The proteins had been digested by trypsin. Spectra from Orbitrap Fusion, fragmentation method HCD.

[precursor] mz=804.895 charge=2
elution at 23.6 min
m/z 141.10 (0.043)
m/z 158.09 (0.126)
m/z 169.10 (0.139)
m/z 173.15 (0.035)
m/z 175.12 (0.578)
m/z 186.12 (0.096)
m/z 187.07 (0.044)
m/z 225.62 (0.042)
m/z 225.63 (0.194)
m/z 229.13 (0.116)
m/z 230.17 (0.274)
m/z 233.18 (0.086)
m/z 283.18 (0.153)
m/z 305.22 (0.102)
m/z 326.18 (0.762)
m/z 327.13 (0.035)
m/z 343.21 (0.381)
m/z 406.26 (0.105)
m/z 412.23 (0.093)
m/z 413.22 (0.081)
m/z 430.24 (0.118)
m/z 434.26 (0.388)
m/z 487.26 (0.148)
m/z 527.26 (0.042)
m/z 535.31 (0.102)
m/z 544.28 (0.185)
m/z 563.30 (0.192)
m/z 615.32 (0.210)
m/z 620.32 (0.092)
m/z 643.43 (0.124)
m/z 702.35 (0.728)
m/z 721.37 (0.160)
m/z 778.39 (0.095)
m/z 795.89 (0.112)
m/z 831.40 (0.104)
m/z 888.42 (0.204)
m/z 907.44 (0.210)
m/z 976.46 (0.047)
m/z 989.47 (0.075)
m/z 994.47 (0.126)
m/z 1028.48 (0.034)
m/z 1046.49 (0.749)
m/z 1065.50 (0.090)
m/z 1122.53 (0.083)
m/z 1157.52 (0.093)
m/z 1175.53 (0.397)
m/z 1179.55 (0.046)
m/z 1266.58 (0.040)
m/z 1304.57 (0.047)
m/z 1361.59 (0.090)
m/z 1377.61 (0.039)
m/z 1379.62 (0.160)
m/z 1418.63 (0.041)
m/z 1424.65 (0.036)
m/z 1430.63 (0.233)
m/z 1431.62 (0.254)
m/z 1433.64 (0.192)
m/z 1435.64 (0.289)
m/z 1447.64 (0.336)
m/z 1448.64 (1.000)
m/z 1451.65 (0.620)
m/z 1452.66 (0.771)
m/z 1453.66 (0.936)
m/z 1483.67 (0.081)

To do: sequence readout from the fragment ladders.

Precursor record: m/z 804.895 | charge 2+ | neutral mass 1607.775 Da.

y ions read from the C-terminal end; the starting point is water plus a proton (19.018):
y1 175.12: +156.10 = R
y3 343.21: +168.09 = tentatively A + P, order unknown
y4 430.24: +87.03 = S
y5 487.26: +57.02 = G
y6 544.28: +57.02 = G
y7 615.32: +71.04 = A
y8 702.35: +87.03 = S
y9 831.40: +129.05 = E
y10 888.42: +57.02 = G
y11 989.47: +101.05 = T
y12 1046.49: +57.02 = G
y13 1175.53: +129.04 = E
Delta (MH+ - last y): 433.25 = E with the terminal +304.21

b-ion ladder, read starting at the N-terminus, from a single proton (1.007):
b1 434.26: +433.25 = E with the terminal +304.21
b2 563.30: +129.04 = E
b3 620.32: +57.02 = G
b4 721.37: +101.05 = T
b5 778.39: +57.02 = G
b6 907.44: +129.05 = E
b7 994.47: +87.03 = S
b8 1065.50: +71.03 = A
b9 1122.53: +57.03 = G
b10 1179.55: +57.02 = G
b11 1266.58: +87.03 = S
Final b -> MH+ less water: 324.19 = a gap, not read here

Together the steps give [TMTpro]-EEGTGESAGGS[gap 168.09]R, with each open stretch written as its mass.

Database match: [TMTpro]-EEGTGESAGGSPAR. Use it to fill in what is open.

Gap 168.09 -> PA (168.090)
Its calculated mass is 1607.771 Da, and the precursor gives 1607.775.

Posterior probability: 0.99
Peak labels: PA-CO internal = 141.10, y1-NH3+ = 158.09, PA internal = 169.10, y1+ = 175.12, EG internal = 187.07, y2-NH3+ = 229.13, intact tag = 305.22, y3-NH3+ = 326.18, y3+ = 343.21, a1+ = 406.26, y4-H2O+ = 412.23, y4-NH3+ = 413.22, y4+ = 430.24, b1+ = 434.26, y5+ = 487.26, y6-NH3+ = 527.26, a2+ = 535.31, y6+ = 544.28, b2+ = 563.30, y7+ = 615.32, b3+ = 620.32, y8+ = 702.35, b4+ = 721.37, b5+ = 778.39, p-H2O++ = 795.89, y9+ = 831.40, y10+ = 888.42, b6+ = 907.44, b7-H2O+ = 976.46, y11+ = 989.47, b7+ = 994.47, y12-H2O+ = 1028.48, y12+ = 1046.49, b8+ = 1065.50, b9+ = 1122.53, y13-H2O+ = 1157.52, y13+ = 1175.53, b10+ = 1179.55, b11+ = 1266.58